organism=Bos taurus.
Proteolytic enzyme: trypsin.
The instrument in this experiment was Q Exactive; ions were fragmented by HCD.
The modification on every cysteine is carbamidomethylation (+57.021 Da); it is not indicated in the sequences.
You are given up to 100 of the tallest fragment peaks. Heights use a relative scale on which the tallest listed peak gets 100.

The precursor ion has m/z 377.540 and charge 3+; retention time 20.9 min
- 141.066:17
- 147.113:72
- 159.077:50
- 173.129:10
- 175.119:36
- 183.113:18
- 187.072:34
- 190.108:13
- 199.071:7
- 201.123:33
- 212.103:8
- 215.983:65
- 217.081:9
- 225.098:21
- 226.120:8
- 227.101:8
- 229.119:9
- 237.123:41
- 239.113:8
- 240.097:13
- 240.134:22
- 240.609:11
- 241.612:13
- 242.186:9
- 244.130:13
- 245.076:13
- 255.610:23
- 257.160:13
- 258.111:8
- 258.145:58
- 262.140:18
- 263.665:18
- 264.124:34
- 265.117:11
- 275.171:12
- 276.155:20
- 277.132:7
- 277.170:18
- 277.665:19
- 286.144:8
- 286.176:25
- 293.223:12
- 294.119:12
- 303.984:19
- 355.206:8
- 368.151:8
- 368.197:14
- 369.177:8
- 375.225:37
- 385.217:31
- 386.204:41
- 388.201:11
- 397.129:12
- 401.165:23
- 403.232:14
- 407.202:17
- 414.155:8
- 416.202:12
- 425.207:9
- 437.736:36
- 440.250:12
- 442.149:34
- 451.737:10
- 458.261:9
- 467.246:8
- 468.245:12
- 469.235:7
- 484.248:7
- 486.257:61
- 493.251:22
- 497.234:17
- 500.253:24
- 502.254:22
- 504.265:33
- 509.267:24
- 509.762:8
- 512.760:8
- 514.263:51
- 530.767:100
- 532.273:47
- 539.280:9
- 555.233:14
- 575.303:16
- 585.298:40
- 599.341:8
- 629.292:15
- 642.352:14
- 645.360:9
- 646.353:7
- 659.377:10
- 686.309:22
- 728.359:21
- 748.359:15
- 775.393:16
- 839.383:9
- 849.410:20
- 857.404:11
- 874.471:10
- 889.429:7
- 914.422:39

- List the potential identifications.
  LKDELEQQK, probability 99%

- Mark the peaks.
  y1+ +K 147.113 | y2+ +Q 275.171 | y3+ +Q 403.232 | y4+ +E 532.273 | y5+ +L 645.360 | y7+ +DE 889.429 | y8++ +K 509.267 | b2+ +LK 242.186 | b4+ +DE 486.257 | b5+ +L 599.341 | y2-H2O+ 257.160 | y2-NH3+ 258.145 | y3-H2O+ 385.217 | y3-NH3+ 386.204 | y4-H2O+ 514.263 | y8-H2O++ 500.253 | b4-H2O+ 468.245 | b4-NH3+ 469.235 | a4+ 458.261

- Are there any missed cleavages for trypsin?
  The sequence shows 1: after K2.

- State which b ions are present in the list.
  b2, b4 and b5.